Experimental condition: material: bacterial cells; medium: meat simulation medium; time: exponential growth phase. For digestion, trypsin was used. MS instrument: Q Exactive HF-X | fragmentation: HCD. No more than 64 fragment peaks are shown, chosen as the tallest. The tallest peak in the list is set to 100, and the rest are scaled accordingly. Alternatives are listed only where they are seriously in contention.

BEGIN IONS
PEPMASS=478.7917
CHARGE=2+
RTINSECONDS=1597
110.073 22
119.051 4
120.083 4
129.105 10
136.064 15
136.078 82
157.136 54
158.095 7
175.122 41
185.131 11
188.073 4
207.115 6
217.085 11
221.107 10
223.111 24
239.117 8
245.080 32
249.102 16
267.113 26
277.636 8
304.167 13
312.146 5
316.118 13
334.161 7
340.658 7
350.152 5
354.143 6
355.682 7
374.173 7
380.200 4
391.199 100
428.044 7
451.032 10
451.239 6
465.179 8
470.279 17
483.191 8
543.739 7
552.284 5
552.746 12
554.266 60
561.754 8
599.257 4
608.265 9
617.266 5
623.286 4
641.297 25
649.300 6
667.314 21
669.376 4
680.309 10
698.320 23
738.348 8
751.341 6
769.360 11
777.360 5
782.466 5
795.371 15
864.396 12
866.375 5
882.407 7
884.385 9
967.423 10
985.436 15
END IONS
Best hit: RIEQAALR
Match probability: 85%
Modifications: none | Elemental formula: C40H73N15O12 | Monoisotopic mass: 955.5563 Da | Precursor error: +13.1 ppm | Protein: DNA-binding protein (BTBSAS_70005, A0A1D2K0J5) | Protein's organism: Brochothrix thermosphacta | Observed mass: 955.569 Da | Order not shown by the fragments: R1-A6
Matched peaks: y1-17 = 158.095 | y1 = 175.122 | prec-17^2 = 470.279 | b6 = 669.376 | b7 = 782.466